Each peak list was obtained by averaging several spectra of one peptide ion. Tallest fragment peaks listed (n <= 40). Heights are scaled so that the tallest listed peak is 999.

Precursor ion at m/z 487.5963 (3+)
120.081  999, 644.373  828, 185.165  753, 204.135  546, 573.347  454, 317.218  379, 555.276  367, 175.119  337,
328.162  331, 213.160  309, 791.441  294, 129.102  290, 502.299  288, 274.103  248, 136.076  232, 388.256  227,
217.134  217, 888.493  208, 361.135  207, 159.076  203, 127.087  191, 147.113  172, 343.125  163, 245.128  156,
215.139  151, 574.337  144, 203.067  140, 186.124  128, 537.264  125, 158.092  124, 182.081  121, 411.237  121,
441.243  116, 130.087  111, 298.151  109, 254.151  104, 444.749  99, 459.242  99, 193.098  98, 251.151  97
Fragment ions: 147.113 [y(1)], 204.135 [y(2)], 317.218 [y(3)], 388.256 [y(4)], 502.299 [y(5)], 644.373 [y(7)], 791.441 [y(8)], 888.493 [y(9)], 444.749 [y(9)^2+], 213.160 [b(2)], 129.102 [y(1)-H2O], 130.087 [y(1)-NH3], 186.124 [y(2)-H2O], 537.264 [y(11)-NH3^2+], 555.276 [b(6)-H2O], 185.165 [a(2)], 159.076 [TG internal], 203.067 [DS internal], 215.139 [LT internal], 217.134 [PF-CO internal], 245.128 [PF internal], 274.103 [TGD internal], 328.162 [AANA internal], 361.135 [TGDS internal], 120.081 [immonium F]
Candidates: {"VLTGDSPFAANALGK": "near certain, 99%"}
Theoretical neutral mass: 1459.7671 Da
Matched intensity: 76%

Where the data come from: The specimen is from Escherichia coli. Fragmentation technique: HCD.